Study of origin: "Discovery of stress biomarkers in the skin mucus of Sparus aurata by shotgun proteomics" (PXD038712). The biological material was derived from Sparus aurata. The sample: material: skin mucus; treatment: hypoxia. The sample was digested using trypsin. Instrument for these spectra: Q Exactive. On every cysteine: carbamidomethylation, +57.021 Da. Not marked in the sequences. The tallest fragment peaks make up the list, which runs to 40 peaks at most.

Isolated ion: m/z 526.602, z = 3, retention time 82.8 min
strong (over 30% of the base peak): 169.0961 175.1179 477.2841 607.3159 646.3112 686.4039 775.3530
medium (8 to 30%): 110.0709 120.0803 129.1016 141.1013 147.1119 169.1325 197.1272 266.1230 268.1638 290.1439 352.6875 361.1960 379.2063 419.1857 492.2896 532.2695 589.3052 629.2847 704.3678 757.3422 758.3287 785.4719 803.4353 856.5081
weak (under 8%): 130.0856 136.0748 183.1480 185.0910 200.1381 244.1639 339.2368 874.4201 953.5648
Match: HQLIDPVENLEDR
Certainty: confident
Elemental formula: C67H108N20O24
Calculated mass: 1576.7845 Da
Explained intensity: 65%
Interpreted peaks: y1 = 175.1179 | y2 = 290.1439 | y3 = 419.1857 | y4 = 532.2695 | y5 = 646.3112 | y6 = 775.3530 | y7 = 874.4201 | b2 = 266.1230 | b3 = 379.2063 | b4 = 492.2896 | b5 = 607.3159 | b6 = 704.3678 | b6^2+ = 352.6875 | b7 = 803.4353 | y5-NH3 = 629.2847 | y6-H2O = 757.3422 | y6-NH3 = 758.3287 | b3-H2O = 361.1960 | b5-H2O = 589.3052 | internal PV-CO = 169.1325 | internal PV = 197.1272 | imm. H = 110.0709